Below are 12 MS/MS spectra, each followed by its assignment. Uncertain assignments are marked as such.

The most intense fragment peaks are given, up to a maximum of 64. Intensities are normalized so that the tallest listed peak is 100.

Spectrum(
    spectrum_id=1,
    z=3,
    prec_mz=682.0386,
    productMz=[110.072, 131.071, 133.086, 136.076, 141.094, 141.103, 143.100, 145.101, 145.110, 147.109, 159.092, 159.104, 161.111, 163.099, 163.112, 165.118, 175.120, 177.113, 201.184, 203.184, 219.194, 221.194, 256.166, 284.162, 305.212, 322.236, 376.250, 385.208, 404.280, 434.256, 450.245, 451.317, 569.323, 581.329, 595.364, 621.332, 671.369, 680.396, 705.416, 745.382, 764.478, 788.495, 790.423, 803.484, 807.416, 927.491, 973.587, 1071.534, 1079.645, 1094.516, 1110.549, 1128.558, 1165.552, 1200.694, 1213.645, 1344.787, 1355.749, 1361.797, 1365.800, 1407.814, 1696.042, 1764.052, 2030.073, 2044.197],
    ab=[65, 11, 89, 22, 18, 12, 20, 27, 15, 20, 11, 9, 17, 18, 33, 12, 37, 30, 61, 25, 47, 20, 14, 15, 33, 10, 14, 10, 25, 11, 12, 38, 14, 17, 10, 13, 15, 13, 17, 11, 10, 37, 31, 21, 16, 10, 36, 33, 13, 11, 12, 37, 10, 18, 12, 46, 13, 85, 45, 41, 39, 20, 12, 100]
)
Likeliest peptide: [iTRAQ8plex]-VEAADH[Oxidation]QGIVPAVYVR
Certainty: long shot, 35%
Assignments:
110.072 → immonium H
175.120 → y1
1128.558 → b8
973.587 → y9
305.212 → cleaved tag
1071.534 → b7
790.423 → b5
404.280 → b1
136.076 → immonium Y
803.484 → y7
621.332 → b9++
1110.549 → b8-H2O

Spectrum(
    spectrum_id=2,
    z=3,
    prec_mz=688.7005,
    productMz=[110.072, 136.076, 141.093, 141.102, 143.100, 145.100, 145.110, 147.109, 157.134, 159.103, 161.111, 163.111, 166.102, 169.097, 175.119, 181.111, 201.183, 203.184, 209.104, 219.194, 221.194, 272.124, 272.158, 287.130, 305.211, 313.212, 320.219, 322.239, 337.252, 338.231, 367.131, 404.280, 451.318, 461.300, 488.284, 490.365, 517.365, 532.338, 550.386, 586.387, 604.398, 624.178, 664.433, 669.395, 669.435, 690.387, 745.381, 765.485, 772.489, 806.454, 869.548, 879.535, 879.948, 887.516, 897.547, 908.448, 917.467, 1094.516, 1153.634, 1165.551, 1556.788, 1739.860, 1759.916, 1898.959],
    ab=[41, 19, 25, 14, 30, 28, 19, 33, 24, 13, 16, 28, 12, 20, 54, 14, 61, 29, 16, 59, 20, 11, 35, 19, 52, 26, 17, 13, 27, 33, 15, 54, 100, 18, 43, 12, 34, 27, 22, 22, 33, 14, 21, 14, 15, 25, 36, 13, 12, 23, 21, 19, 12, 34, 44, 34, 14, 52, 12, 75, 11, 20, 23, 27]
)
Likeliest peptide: unidentified

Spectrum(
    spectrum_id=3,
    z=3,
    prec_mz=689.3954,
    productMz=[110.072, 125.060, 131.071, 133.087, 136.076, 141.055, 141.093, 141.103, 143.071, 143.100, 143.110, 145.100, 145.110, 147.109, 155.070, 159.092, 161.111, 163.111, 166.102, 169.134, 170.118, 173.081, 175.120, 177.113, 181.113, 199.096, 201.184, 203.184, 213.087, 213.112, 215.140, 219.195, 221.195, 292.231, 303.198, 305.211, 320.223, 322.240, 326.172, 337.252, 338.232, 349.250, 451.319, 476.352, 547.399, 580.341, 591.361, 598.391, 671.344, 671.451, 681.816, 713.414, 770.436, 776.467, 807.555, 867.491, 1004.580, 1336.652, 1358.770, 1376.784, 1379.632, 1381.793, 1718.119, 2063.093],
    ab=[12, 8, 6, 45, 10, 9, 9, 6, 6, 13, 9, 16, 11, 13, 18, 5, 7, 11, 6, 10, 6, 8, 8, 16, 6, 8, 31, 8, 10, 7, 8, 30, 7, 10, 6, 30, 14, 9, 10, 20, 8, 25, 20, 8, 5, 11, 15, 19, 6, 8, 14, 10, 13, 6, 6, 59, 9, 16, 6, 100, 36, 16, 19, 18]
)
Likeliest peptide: M[Oxidation]K[iTRAQ8plex]PVPDLVPGNFK[iTRAQ8plex]
Certainty: long shot, 35%
Assignments:
305.211 → cleaved tag
451.319 → y1
598.391 → y2
580.341 → b2
776.467 → b4

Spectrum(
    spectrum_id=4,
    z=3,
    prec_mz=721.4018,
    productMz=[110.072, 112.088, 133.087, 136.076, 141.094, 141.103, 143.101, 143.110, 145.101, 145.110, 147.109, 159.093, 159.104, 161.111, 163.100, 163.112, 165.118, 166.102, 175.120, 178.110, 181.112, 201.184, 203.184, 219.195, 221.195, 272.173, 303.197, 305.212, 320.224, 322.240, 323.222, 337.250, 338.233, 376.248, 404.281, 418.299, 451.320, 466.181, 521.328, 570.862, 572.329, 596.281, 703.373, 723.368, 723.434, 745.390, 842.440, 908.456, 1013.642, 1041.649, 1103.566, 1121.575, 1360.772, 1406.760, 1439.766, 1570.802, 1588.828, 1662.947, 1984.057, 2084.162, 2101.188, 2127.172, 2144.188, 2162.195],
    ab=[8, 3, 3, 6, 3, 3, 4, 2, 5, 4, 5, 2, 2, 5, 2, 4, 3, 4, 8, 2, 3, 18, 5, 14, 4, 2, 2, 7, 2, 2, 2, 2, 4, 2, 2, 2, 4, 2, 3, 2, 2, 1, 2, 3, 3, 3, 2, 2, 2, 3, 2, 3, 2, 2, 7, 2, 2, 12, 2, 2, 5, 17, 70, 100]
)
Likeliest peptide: not identified

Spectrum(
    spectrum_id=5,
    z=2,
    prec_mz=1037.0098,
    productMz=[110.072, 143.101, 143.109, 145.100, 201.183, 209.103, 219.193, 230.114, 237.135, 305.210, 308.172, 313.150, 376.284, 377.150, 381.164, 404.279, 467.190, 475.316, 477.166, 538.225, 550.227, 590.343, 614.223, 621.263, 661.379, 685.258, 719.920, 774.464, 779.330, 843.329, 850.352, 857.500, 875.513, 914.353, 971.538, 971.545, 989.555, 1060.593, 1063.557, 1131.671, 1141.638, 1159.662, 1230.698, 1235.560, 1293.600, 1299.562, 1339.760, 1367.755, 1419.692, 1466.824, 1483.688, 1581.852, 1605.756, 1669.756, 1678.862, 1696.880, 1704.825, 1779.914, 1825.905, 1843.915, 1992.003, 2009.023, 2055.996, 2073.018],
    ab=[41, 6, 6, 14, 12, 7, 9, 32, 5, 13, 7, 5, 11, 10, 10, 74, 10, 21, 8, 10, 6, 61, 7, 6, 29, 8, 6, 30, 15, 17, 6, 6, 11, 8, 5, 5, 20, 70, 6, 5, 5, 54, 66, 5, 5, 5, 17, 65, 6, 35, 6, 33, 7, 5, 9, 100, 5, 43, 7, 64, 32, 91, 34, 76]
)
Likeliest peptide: [iTRAQ8plex]-VADALTNAVAHVDDM[Oxidation]PN
Certainty: near certain, 99%
Residues whose order the peaks leave open: P16-N17
Assignments:
1696.880 → b14
2073.018 → prec
404.279 → b1
1060.593 → b8
1230.698 → b10
1367.755 → b11
1843.915 → b15
590.343 → b3
1159.662 → b9
1779.914 → b15-CH4SO
110.072 → immonium H
1466.824 → b12
1581.852 → b13
230.114 → y2
774.464 → b5
661.379 → b4
475.316 → b2
989.555 → b7
1339.760 → a11
843.329 → y7
779.330 → y7-CH4SO
305.210 → cleaved tag
376.284 → a1
875.513 → b6
467.190 → internal HVDD
377.150 → y3
1678.862 → b14-H2O
477.166 → internal VDDM[Oxidation]
308.172 → internal VAH
209.103 → internal AH
1605.756 → y16-CH4SO
1825.905 → b15-H2O
1419.692 → y14-CH4SO
857.500 → b6-H2O
1483.688 → y14
313.150 → y3-CH4SO
1669.756 → y16
1235.560 → y12-CH4SO
971.545 → b7-H2O
237.135 → internal HV
1131.671 → a9
1299.562 → y12

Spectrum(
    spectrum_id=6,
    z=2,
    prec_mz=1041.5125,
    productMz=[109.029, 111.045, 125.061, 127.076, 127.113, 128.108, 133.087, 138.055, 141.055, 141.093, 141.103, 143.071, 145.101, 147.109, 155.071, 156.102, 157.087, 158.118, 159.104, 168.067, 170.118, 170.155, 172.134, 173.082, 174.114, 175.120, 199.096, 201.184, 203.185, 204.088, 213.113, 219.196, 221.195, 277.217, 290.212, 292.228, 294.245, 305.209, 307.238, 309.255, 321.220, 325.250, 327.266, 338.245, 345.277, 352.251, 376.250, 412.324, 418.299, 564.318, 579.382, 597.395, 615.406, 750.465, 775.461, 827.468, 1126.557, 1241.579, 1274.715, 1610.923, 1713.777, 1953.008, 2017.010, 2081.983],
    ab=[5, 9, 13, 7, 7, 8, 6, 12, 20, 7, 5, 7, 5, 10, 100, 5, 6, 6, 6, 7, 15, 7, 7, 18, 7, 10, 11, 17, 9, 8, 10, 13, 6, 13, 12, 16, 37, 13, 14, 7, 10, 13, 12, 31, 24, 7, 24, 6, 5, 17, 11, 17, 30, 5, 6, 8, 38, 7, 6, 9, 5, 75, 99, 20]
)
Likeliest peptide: [iTRAQ8plex]-AMSIM[Oxidation]NSFVTDIFER selected as M+1
Certainty: long shot, 20%
Could also be: [iTRAQ8plex]-AM[Oxidation]SIMNSFVTDIFER selected as M+1 (long shot, 10%)
The doubt is over which residue is modified.
Assignments, taking the likeliest candidate:
376.250 → b1
564.318 → y4
175.120 → y1

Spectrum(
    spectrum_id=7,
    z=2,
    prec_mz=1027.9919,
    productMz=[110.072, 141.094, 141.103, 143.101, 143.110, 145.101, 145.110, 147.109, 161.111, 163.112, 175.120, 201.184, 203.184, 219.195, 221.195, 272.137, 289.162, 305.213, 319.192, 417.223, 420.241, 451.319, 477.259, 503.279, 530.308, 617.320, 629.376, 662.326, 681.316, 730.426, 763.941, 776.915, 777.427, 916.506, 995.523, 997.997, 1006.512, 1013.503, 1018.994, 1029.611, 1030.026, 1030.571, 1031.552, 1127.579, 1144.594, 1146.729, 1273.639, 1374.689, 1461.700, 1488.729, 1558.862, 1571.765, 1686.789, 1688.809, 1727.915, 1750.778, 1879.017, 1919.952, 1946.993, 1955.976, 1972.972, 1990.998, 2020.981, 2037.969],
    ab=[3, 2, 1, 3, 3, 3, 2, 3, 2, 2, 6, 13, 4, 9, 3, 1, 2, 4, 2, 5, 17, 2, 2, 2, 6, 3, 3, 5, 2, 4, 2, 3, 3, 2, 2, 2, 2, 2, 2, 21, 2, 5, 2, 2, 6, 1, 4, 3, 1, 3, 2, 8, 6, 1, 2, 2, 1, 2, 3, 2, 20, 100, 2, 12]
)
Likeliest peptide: [iTRAQ8plex]-DM[Oxidation]NTENGGWTVIQNR
Certainty: near certain, 99%
Residues whose order the peaks leave open: N6-G8
Assignments:
420.241 → b1
1571.765 → y14-CH4SO
1144.594 → y10
175.120 → y1
530.308 → y4
417.223 → y3
1273.639 → y11
730.426 → y6
305.213 → cleaved tag
629.376 → y5
1374.689 → y12
617.320 → b3-CH4SO
1488.729 → y13
916.506 → y7
289.162 → y2
503.279 → b2-CH4SO
1018.994 → prec-H2O++
681.316 → b3
272.137 → y2-NH3
1461.700 → b11-CH4SO

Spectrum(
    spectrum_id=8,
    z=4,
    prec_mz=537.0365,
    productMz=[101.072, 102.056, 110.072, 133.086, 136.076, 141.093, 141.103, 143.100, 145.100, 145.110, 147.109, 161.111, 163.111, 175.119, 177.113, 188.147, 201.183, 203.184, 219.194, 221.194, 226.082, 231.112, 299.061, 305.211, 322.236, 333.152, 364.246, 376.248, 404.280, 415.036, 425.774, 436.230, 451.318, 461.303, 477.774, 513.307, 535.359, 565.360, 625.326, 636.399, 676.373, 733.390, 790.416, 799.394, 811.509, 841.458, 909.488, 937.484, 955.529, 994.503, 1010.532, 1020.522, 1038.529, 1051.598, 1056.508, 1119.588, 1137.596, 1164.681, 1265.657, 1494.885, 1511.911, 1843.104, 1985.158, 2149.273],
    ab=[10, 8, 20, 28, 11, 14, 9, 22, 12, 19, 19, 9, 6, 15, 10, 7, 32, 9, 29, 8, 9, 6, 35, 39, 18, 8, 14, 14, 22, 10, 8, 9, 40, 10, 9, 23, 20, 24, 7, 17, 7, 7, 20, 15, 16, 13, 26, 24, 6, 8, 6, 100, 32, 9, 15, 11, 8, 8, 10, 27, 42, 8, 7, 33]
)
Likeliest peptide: [iTRAQ8plex]-AHYGGFTVQNEANK[iTRAQ8plex] selected as M+1
Certainty: near certain, 98%
Residues whose order the peaks leave open: N10-E11
Assignments:
1020.522 → b7-H2O
451.318 → y1
305.211 → cleaved tag
1038.529 → b7
909.488 → a6
565.360 → y2
937.484 → b6
513.307 → b2
110.072 → immonium H
790.416 → b5
636.399 → y3
376.248 → b1
136.076 → immonium Y
1119.588 → b8-H2O
101.072 → immonium Q
1265.657 → b9
102.056 → immonium E
1137.596 → b8
676.373 → b3
733.390 → b4
1010.532 → a7

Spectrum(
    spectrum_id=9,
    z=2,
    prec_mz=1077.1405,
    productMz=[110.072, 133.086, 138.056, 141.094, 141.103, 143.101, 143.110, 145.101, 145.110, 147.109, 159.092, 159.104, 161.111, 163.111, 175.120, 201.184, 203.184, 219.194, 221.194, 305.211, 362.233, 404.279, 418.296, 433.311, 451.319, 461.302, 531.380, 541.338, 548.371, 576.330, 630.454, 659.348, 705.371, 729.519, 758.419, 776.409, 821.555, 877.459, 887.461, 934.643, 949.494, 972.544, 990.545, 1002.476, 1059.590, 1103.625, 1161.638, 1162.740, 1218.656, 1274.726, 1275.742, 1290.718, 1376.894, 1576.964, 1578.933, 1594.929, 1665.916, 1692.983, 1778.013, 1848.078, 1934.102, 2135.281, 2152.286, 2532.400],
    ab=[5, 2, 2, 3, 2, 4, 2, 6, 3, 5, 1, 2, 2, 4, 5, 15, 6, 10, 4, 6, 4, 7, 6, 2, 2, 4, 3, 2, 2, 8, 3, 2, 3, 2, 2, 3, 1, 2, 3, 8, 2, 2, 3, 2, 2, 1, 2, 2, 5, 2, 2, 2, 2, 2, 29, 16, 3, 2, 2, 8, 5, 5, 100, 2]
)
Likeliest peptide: [iTRAQ8plex]-GVDEATIIDILTK[iTRAQ8plex]R selected as M+1
Certainty: near certain, 99%
Residues whose order the peaks leave open: L11-K13
Assignments:
2152.286 → prec
576.330 → b3
934.643 → y5
305.211 → cleaved tag
1218.656 → b9
175.120 → y1
461.302 → b2
362.233 → b1
776.409 → b5
705.371 → b4
990.545 → b7
972.544 → b7-H2O
1376.894 → y9
1576.964 → y11
877.459 → b6
433.311 → a2
1162.740 → y7
821.555 → y4
1103.625 → b8

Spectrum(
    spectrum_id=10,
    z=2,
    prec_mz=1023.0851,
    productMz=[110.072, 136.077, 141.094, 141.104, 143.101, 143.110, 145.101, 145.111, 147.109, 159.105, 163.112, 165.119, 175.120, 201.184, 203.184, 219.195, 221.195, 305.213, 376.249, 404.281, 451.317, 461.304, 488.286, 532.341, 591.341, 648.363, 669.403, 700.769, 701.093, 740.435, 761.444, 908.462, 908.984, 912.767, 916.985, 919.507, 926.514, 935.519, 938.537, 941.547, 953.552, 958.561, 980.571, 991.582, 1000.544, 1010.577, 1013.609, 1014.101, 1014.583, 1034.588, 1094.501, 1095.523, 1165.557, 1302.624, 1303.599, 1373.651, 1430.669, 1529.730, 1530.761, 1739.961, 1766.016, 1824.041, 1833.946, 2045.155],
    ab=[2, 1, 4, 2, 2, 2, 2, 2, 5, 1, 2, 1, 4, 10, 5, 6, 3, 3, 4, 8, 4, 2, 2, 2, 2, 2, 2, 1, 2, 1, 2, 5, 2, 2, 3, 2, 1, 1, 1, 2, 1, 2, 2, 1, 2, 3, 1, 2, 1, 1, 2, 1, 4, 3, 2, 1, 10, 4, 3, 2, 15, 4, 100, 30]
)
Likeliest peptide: [iTRAQ8plex]-ATGGGLSSVGGGSSTIK[iTRAQ8plex] selected as M+1
Certainty: likely, 80%
Assignments:
451.317 → y1
376.249 → b1
1010.577 → y8
305.213 → cleaved tag
761.444 → b6
648.363 → b5
591.341 → b4
953.552 → y7
935.519 → b8
1034.588 → b9

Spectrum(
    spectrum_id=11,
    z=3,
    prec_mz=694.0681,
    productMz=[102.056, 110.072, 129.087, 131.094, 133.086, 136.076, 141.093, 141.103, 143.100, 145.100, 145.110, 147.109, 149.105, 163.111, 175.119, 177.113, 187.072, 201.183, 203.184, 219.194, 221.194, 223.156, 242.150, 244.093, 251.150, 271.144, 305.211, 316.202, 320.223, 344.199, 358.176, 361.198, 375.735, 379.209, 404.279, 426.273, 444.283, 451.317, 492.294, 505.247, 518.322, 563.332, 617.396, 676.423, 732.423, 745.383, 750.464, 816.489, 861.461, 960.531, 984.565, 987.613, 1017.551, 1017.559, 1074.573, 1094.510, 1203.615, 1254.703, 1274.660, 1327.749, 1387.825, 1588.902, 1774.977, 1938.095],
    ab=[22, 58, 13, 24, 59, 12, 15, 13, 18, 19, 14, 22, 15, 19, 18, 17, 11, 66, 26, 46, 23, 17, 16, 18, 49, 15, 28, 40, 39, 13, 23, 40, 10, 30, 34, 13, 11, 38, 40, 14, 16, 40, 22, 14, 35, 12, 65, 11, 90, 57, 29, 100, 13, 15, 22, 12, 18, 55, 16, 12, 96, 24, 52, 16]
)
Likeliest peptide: no peptide assigned

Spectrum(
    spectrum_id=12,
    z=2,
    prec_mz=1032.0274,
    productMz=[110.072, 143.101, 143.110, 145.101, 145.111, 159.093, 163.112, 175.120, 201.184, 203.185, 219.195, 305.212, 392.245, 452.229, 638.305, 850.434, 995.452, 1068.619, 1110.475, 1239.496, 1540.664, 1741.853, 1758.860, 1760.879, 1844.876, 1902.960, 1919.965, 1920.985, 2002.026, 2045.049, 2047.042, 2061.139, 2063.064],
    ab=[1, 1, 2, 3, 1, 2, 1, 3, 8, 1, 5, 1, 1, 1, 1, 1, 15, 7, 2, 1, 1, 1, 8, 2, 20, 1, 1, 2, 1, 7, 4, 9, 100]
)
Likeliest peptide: [iTRAQ8plex]-SK[iTRAQ8plex]EDGGGWWYNR
Certainty: near certain, 99%
Residues whose order the peaks leave open: K2-E3, G5-W8, Y10-N11
Assignments:
2063.064 → prec
995.452 → y8
1068.619 → b4
175.120 → y1
1110.475 → y9
159.093 → immonium W
452.229 → y3
305.212 → cleaved tag
638.305 → y4
392.245 → b1

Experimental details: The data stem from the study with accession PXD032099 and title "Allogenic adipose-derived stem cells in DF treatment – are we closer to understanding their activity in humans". The sample analysed here came from Homo sapiens. Proteolysis was carried out with trypsin. The instrument in this experiment was Q Exactive. Note that fragments of known charge are reported as if singly charged.